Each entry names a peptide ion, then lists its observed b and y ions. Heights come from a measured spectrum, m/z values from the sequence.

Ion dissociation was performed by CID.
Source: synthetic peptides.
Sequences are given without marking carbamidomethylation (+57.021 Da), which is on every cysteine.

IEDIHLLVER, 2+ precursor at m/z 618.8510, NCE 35
* 175.119,3 <y(1)>
* 243.134,14 <b(2)>
* 304.162,11 <y(2)>
* 315.203,2 <y(5)²⁺>
* 358.161,46 <b(3)>
* 361.198,2 <b(6)²⁺>
* 383.732,18 <y(6)²⁺>
* 403.230,24 <y(3)>
* 417.740,1 <b(7)²⁺>
* 440.274,28 <y(7)²⁺>
* 467.274,2 <b(8)²⁺>
* 471.245,17 <b(4)>
* 497.788,67 <y(8)²⁺>
* 516.314,77 <y(4)>
* 562.309,40 <y(9)²⁺>
* 608.304,31 <b(5)>
* 629.398,56 <y(5)>
* 721.388,25 <b(6)>
* 766.457,100 <y(6)>
* 834.472,16 <b(7)>
* 879.541,19 <y(7)>
* 933.540,11 <b(8)>
* 994.568,36 <y(8)>
* 1062.583,14 <b(9)>
* 1123.611,5 <y(9)>

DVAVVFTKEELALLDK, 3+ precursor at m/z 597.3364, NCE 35
* 215.103,6 <b(2)>
* 262.140,1 <y(2)>
* 286.140,8 <b(3)>
* 375.224,3 <y(3)>
* 385.208,8 <b(4)>
* 401.239,1 <y(7)²⁺>
* 465.761,2 <y(8)²⁺>
* 484.277,11 <b(5)>
* 488.308,6 <y(4)>
* 495.269,4 <b(9)²⁺>
* 529.808,3 <y(9)²⁺>
* 559.345,12 <y(5)>
* 580.332,22 <y(10)²⁺>
* 616.332,5 <b(11)²⁺>
* 631.345,2 <b(6)>
* 651.851,12 <b(12)²⁺>
* 653.866,19 <y(11)²⁺>
* 672.429,5 <y(6)>
* 703.401,45 <y(12)²⁺>
* 708.393,8 <b(13)²⁺>
* 732.393,3 <b(7)>
* 752.935,24 <y(13)²⁺>
* 764.935,6 <b(14)²⁺>
* 788.453,100 <y(14)²⁺>
* 801.472,3 <y(7)>
* 822.448,3 <b(15)²⁺>
* 837.987,1 <y(15)²⁺>
* 860.488,1 <b(8)>
* 930.514,4 <y(8)>
* 1118.573,2 <b(10)>

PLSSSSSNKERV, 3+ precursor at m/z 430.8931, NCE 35
* 211.144,9 <b(2)>
* 274.187,1 <y(2)>
* 298.176,2 <b(3)>
* 366.704,1 <y(6)²⁺>
* 385.208,1 <b(4)>
* 403.230,4 <y(3)>
* 410.220,1 <y(7)²⁺>
* 453.736,3 <y(8)²⁺>
* 497.252,7 <y(9)²⁺>
* 531.325,7 <y(4)>
* 540.768,100 <y(10)²⁺>
* 597.310,27 <y(11)²⁺>

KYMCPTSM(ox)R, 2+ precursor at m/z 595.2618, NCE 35
* 292.166,21 <b(2)>
* 423.206,7 <b(3)>
* 510.234,7 <y(4)>
* 531.214,29 <y(8)²⁺>
* 583.237,43 <b(4)>
* 607.287,64 <y(5)>
* 767.317,71 <y(6)>
* 898.358,100 <y(7)>
* 1061.421,100 <y(8)>

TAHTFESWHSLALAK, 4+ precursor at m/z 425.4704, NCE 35
* 147.113,2 <y(1)>
* 173.092,3 <b(2)>
* 218.150,3 <y(2)>
* 258.181,2 <y(5)²⁺>
* 279.637,7 <b(5)²⁺>
* 310.151,7 <b(3)>
* 331.234,7 <y(3)>
* 338.191,8 <y(9)³⁺>
* 344.158,17 <b(6)²⁺>
* 366.498,12 <b(9)³⁺>
* 370.227,8 <y(7)²⁺>
* 387.674,3 <b(7)²⁺>
* 395.509,8 <b(10)³⁺>
* 402.271,12 <y(4)>
* 411.199,3 <b(4)>
* 463.266,20 <y(8)²⁺>
* 506.782,68 <y(9)²⁺>
* 509.597,25 <y(13)³⁺>
* 515.355,10 <y(5)>
* 533.276,100 <y(14)³⁺>
* 549.244,3 <b(9)²⁺>
* 558.267,5 <b(5)>
* 571.304,51 <y(10)²⁺>
* 592.760,3 <b(10)²⁺>
* 602.387,15 <y(6)>
* 644.838,7 <y(11)²⁺>
* 649.302,3 <b(11)²⁺>
* 684.820,15 <b(12)²⁺>
* 687.310,5 <b(6)>
* 695.362,7 <y(12)²⁺>
* 739.446,3 <y(7)>
* 741.362,7 <b(13)²⁺>

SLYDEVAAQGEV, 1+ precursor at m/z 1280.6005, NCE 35
* 432.209,3 <y(4)>
* 479.214,3 <b(4)>
* 503.246,6 <y(5)>
* 574.283,15 <y(6)>
* 608.256,3 <b(5)>
* 673.352,6 <y(7)>
* 707.325,16 <b(6)>
* 778.362,29 <b(7)>
* 802.394,3 <y(8)>
* 849.399,54 <b(8)>
* 917.421,3 <y(9)>
* 977.457,67 <b(9)>
* 1034.479,36 <b(10)>
* 1080.484,7 <y(10)>
* 1163.521,100 <b(11)>

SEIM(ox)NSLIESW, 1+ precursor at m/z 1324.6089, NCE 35
* 421.172,2 <y(3)>
* 477.201,6 <b(4)>
* 534.256,2 <y(4)>
* 591.244,9 <b(5)>
* 647.340,2 <y(5)>
* 678.276,21 <b(6)>
* 734.372,2 <y(6)>
* 791.360,37 <b(7)>
* 848.415,8 <y(7)>
* 904.444,83 <b(8)>
* 995.450,11 <y(8)>
* 1033.487,69 <b(9)>
* 1108.534,16 <y(9)>
* 1120.519,100 <b(10)>

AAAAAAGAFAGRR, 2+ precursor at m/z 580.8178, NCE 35
* 175.119,29 <y(1)>
* 214.119,43 <b(3)>
* 285.156,56 <b(4)>
* 331.220,3 <y(2)>
* 339.196,5 <y(6)²⁺>
* 356.193,59 <b(5)>
* 367.706,32 <y(7)²⁺>
* 388.242,8 <y(3)>
* 403.225,21 <y(8)²⁺>
* 427.230,19 <b(6)>
* 438.744,43 <y(9)²⁺>
* 459.279,33 <y(4)>
* 474.262,43 <y(10)²⁺>
* 484.251,24 <b(7)>
* 493.762,5 <b(12)²⁺>
* 509.781,73 <y(11)²⁺>
* 545.299,32 <y(12)²⁺>
* 555.289,56 <b(8)>
* 606.347,17 <y(5)>
* 677.384,13 <y(6)>
* 702.357,21 <b(9)>
* 734.406,48 <y(7)>
* 773.394,10 <b(10)>
* 805.443,35 <y(8)>
* 830.416,2 <b(11)>
* 876.480,21 <y(9)>
* 947.517,5 <y(10)>
* 986.517,100 <b(12)>
* 1018.554,2 <y(11)>

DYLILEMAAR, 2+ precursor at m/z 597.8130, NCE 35
* 175.119,3 <y(1)>
* 246.156,14 <y(2)>
* 279.098,10 <b(2)>
* 317.193,13 <y(3)>
* 345.684,3 <y(6)²⁺>
* 392.182,36 <b(3)>
* 402.226,3 <y(7)²⁺>
* 448.234,27 <y(4)>
* 458.768,9 <y(8)²⁺>
* 505.266,47 <b(4)>
* 540.299,14 <y(9)²⁺>
* 577.276,43 <y(5)>
* 618.350,24 <b(5)>
* 690.360,100 <y(6)>
* 747.392,15 <b(6)>
* 803.444,40 <y(7)>
* 878.433,15 <b(7)>
* 916.528,19 <y(8)>
* 949.470,23 <b(8)>
* 1020.507,11 <b(9)>

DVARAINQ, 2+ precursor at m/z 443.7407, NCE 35
* 147.076,14 <y(1)>
* 215.103,22 <b(2)>
* 261.119,63 <y(2)>
* 286.140,5 <b(3)>
* 336.693,3 <y(6)²⁺>
* 370.706,4 <b(7)²⁺>
* 374.203,6 <y(3)>
* 386.227,4 <y(7)²⁺>
* 513.278,8 <b(5)>
* 601.342,14 <y(5)>
* 626.362,100 <b(6)>
* 672.379,58 <y(6)>
* 740.405,40 <b(7)>

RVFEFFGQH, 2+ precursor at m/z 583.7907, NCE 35
* 256.177,1 <b(2)>
* 266.648,2 <b(4)²⁺>
* 284.135,1 <y(2)>
* 341.157,8 <y(3)>
* 403.245,3 <b(3)>
* 413.716,6 <b(6)²⁺>
* 442.227,3 <b(7)²⁺>
* 456.206,1 <y(7)²⁺>
* 488.225,9 <y(4)>
* 505.740,1 <y(8)²⁺>
* 506.256,2 <b(8)²⁺>
* 532.288,26 <b(4)>
* 635.294,12 <y(5)>
* 679.356,19 <b(5)>
* 764.336,3 <y(6)>
* 826.425,27 <b(6)>
* 883.446,17 <b(7)>
* 911.405,2 <y(7)>
* 1010.473,3 <y(8)>
* 1011.505,100 <b(8)>